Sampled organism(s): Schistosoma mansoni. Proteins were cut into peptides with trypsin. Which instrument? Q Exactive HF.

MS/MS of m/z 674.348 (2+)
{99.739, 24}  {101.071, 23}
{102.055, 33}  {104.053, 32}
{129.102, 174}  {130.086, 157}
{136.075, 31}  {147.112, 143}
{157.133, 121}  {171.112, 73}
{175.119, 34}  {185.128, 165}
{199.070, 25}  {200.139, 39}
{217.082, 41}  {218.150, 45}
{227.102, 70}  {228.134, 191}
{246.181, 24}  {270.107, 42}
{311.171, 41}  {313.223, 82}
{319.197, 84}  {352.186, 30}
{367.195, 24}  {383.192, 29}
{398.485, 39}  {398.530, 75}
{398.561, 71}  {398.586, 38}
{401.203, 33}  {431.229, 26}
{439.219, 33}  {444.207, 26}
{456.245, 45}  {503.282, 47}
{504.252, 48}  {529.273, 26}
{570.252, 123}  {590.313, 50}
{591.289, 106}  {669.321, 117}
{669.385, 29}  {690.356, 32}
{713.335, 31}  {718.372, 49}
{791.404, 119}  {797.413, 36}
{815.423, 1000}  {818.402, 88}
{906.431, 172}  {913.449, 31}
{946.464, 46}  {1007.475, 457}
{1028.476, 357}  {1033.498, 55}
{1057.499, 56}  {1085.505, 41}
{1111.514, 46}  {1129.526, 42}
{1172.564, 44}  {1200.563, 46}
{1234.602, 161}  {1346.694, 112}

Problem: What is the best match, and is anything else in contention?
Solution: IGGLTDTVSHGYK
Match probability: 99%

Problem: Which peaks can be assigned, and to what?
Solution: 147.112 -> y1, 367.195 -> y3, 504.252 -> y4, 591.289 -> y5, 690.356 -> y6, 791.404 -> y7, 906.431 -> y8, 1007.475 -> y9, 1234.602 -> y12, 171.112 -> b2, 228.134 -> b3, 129.102 -> y1-H2O, 130.086 -> y1-NH3, 200.139 -> a3, 136.075 -> Y immonium